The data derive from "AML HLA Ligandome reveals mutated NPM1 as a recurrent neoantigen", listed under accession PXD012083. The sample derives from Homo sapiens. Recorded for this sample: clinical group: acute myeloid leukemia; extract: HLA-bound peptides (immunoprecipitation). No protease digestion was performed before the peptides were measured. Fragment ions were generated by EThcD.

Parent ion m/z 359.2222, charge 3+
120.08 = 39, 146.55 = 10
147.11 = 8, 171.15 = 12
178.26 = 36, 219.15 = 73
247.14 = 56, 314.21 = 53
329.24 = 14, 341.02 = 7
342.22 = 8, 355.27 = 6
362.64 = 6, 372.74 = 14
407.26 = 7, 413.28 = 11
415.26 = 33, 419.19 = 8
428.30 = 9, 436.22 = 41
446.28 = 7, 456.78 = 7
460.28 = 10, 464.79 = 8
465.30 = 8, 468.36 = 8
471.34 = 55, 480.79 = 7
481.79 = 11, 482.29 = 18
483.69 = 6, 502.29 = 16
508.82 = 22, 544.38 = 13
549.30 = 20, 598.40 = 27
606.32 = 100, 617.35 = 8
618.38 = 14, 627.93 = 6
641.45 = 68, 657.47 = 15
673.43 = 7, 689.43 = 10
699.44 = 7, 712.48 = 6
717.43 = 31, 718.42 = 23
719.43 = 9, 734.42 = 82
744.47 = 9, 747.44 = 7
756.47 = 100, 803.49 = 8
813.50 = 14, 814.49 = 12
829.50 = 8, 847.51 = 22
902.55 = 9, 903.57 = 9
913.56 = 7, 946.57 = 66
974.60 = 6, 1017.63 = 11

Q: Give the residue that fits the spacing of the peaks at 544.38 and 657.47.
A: That is a gap of 113.09, so it matches leucine or isoleucine (L/I) (residue mass 113.08).

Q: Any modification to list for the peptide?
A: No, nothing to report.

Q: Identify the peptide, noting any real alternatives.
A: FVGDLGKIVK
Confidence in the match: very high, 99%
Could also be: n/a

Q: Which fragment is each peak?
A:
147.11  y1 +K
544.38  y5
657.47  y6 +L
329.24  y6^2
415.26  y8^2 +GD
464.79  y9^2 +V
471.34  z4
641.45  z6 +LG
756.47  z7 +D
813.50  z8 +G
407.26  z8^2
456.78  z9^2 +V
247.14  b2 +FV
419.19  b4 +GD
436.22  c4
549.30  c5 +L
606.32  c6 +G
734.42  c7 +K
847.51  c8 +I
946.57  c9 +V
219.15  a2
120.08  immonium F
465.30  y9^2 iso1

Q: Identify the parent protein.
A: Antizyme inhibitor 1 (AZIN1, O14977), residues 41 to 50.

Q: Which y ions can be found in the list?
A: y1, y5, y6, y8 and y9.

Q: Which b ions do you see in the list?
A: b2 and b4.

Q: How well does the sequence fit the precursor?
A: Error +1.0 ppm vs. calculated m/z 359.2219.